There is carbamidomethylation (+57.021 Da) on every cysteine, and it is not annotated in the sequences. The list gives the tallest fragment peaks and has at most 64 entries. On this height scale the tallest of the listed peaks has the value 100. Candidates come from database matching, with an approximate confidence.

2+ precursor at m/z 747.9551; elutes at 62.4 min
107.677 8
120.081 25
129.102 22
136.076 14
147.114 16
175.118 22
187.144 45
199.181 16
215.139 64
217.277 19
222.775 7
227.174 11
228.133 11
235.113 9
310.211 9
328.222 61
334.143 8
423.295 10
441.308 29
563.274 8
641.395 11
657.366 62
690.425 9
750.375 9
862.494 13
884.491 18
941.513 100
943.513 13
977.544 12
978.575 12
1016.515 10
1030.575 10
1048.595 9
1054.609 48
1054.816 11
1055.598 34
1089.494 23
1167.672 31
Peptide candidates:
* TIILLGNIPGEAKR	0.99
Modified residues: none; Error: +1.8 ppm; Intensity explained: 57%
Interpreted peaks: y1 at 175.118; y6 at 657.366; y8 at 884.491; y9 at 941.513; y11 at 1167.672; b2 at 215.139; b3 at 328.222; b4 at 441.308; b3-H2O at 310.211; b4-H2O at 423.295; a2 at 187.144; int II-CO at 199.181; int II at 227.174; int NI at 228.133

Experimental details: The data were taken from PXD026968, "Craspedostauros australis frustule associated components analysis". This sample is of Craspedostauros australis origin. The sample: material: frustule (cell wall) extract. Digestion protease: trypsin. The measurements were made on Q Exactive HF.